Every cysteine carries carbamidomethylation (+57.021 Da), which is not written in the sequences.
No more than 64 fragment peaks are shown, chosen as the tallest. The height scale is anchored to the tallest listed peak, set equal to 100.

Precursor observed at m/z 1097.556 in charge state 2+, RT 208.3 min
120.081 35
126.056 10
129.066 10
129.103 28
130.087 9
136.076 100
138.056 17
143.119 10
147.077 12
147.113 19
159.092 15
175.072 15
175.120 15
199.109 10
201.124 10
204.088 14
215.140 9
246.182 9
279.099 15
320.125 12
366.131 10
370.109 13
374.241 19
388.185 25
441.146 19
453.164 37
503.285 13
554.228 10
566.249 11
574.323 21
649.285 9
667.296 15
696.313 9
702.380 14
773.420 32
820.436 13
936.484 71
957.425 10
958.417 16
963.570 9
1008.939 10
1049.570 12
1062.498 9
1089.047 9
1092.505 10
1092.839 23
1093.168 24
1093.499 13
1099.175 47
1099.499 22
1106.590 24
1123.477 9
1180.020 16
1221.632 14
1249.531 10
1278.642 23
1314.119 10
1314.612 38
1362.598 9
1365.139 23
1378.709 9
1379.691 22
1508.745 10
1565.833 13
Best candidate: AGEGQWGTDESIFNSILITR, probability 30% or FPCQRRAQFILQGDACVK, probability 5% or other, probability 65%
Another sequence also explains some of the peaks.
Neutral mass: 2193.097 Da
Identified fragments (best match): y1 175.120; y8 963.570; y14 1565.833; b2 129.066; precursor-NH3(2+) 1089.047; imm(F) 120.081; imm(W) 159.092

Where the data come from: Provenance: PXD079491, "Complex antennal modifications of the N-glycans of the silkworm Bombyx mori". The biological material was derived from Bombyx mori. Conditions of this sample: extract: HILIC glycopeptide enrichment, trypsin in-solution digest. The digestion used trypsin. Data were collected with HCD fragmentation on Q Exactive HF.